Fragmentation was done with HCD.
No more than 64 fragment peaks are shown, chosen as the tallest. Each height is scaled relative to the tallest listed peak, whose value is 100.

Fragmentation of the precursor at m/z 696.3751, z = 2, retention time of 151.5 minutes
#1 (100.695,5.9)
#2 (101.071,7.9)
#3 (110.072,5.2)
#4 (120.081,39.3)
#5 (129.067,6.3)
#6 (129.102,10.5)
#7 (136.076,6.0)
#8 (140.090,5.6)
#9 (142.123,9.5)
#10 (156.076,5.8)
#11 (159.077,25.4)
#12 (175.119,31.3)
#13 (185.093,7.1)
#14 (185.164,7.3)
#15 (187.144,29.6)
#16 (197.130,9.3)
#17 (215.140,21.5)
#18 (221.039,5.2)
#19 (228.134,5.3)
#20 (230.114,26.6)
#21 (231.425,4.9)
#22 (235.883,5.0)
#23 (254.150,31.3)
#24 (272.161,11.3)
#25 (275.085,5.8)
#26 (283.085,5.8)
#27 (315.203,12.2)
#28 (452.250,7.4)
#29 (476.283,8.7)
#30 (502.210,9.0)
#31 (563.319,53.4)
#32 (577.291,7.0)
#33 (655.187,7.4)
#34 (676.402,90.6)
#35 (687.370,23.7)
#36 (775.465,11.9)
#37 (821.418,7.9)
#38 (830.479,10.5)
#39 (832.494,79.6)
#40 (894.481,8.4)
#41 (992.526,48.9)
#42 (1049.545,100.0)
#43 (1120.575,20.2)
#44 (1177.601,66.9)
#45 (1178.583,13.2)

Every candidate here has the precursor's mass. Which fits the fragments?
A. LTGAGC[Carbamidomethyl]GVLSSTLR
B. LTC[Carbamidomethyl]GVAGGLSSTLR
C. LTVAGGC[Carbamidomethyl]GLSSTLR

A
The matched b and y ions number 12 for A, 6 for B and 6 for C.

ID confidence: high, 99%
Assigned peaks: int GA-CO = 101.071, int GA = 129.067, int TG = 159.077, y1 = 175.119, a2 = 187.144, b2-H2O = 197.130, b2 = 215.140, int TGA = 230.114, b3-H2O = 254.150, b3 = 272.161, y4 = 476.283, y5 = 563.319, y6 = 676.402, precursor-H2O 2+ = 687.370, y7 = 775.465, y8 = 832.494, y9 = 992.526, y10 = 1049.545, y11 = 1120.575, y12 = 1177.601